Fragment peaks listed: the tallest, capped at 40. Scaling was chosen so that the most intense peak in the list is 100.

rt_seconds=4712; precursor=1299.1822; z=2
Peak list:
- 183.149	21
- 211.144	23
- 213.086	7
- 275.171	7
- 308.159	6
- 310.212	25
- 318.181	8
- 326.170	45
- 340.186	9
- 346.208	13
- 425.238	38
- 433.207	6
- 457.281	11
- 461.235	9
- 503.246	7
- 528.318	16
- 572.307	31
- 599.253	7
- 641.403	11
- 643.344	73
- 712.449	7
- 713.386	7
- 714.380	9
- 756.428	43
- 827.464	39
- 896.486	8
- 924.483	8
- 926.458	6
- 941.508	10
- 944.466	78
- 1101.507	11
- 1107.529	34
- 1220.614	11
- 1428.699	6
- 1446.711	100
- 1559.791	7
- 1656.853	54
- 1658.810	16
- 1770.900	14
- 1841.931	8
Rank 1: not identified
Observed mass: 2596.350 Da

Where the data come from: Experimental condition: organism: Metallosphaera javensis; material: whole cells; treatment: none (host monoculture). The protease used was trypsin. Setup: Orbitrap Exploris 480, HCD.